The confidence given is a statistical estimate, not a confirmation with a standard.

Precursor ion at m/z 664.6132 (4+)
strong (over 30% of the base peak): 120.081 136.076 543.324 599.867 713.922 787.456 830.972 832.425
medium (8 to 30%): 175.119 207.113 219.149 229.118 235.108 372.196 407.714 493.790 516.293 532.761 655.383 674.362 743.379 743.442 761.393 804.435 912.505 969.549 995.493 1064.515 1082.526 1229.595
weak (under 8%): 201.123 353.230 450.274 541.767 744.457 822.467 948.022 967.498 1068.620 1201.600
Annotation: 120.08: imm. F; 136.08: imm. Y; 175.12: y1; 201.12: int. SL; 207.11: int. AY-CO; 229.12: int. VE; 235.11: int. AY; 353.23: b3; 372.20: b7-H2O^2; 407.71: b8-H2O^2; 450.27: y8^2; 493.79: y9^2; 516.29: b4; 532.76: b10-H2O^2; 541.77: b10^2; 543.32: y10^2; 599.87: y11^2; 655.38: y12-H2O^2; 674.36: b6; 713.92: y13^2; 743.38: b7-H2O; 743.44: y7; 761.39: b7; 787.46: y14^2; 804.44: a8; 822.47: y15-NH3^2; 830.97: y15^2; 832.43: b8; 912.51: y16^2; 948.02: y17^2; 967.50: a9; 969.55: y9-NH3; 995.49: b9; 1064.52: b10-H2O; 1068.62: y10-NH3; 1082.53: b10; 1201.60: a11; 1229.60: b11
Call: RPVYTGSAYSFVEIVSRPSLATVR (confident)
Calculated mass: 2654.4180 Da
Cleavages seen: 14 of 23
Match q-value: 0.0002
Observed mass: 2654.424 Da

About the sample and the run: Cleaved with trypsin. Peptides were fragmented with HCD and the spectra were recorded on Orbitrap Exploris 480.